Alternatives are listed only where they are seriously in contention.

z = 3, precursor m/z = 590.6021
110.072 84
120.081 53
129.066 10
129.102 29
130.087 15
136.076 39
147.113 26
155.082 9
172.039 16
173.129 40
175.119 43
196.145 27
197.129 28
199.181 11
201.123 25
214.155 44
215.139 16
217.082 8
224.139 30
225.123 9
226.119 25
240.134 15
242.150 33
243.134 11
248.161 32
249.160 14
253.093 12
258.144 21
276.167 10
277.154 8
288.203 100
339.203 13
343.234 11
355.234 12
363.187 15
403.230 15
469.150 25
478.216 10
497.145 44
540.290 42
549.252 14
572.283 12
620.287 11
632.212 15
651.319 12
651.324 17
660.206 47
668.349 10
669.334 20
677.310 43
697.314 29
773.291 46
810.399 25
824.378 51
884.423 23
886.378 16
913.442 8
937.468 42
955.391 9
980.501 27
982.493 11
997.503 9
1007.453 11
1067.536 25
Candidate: C[Pyro-carbamidomethyl]TDHYLLSEQHDIR [more likely than not]
Explained peaks:
110.072	H immonium
136.076	Y immonium
175.119	y1
288.203	y2
403.230	y3
469.150	a4
497.145	b4
540.290	y4
632.212	a5
651.319	y5-NH3
660.206	b5
668.349	y5
773.291	b6
884.423	y7
886.378	b7
955.391	b8-H2O
997.503	y8

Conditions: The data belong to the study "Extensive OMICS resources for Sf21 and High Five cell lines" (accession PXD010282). Species listed for the study: Spodoptera frugiperda and Trichoplusia ni. Sample conditions: strain: Sf21; material: cells; extract: tryptic peptides, high pH reversed-phase prefractionated; method: MaxQuant Andromeda peak list, HCD FTMS. Protease for the digest: trypsin. Charge deconvolution was applied to those fragments whose charge was readable.